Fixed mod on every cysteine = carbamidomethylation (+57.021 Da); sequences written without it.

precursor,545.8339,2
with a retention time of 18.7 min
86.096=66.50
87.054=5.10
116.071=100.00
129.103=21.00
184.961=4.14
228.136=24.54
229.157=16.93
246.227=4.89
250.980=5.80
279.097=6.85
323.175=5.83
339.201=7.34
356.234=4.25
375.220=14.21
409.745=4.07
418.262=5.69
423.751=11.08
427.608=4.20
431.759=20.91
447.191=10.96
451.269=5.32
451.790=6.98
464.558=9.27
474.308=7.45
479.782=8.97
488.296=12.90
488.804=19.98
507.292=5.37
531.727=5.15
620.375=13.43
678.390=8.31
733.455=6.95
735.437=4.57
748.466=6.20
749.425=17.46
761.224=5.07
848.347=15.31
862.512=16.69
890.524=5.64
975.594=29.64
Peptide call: INKPPQALLP
Confidence in the match: 0.99
Not ruled out: -
Molecular formula: C51H87N13O13
Precursor mass error: -1.3 ppm
Matched intensity: 70%
Bond coverage: 6 of 9
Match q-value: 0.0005
From protein: Beta-defensin 136 (F6VL80)
Location: 64-73
Neutral mass: 1089.653 Da
Order not shown by the fragments: I1-N2, P4-Q6
Peak annotations:
86.096	imm L/I
87.054	imm N
116.071	y_1
228.136	b_2
229.157	y_2
339.201	b_3-NH3
356.234	b_3
375.220	b_7++
423.751	y_8-NH3++
431.759	b_8++
479.782	b_9-NH3++
488.296	b_9++
507.292	internal PPQAL
620.375	internal PPQALL
678.390	b_6
735.437	y_7
749.425	b_7
862.512	b_8
975.594	b_9

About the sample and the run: The material is from Equus caballus. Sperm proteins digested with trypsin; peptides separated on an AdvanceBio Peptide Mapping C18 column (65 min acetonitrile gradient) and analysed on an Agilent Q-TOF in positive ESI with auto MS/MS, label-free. Sample details: material: spermatozoa; method: reversed-phase UHPLC, positive ESI, Q-TOF, auto MS/MS, label-free. Digestion: trypsin. The method of fragmentation was CID.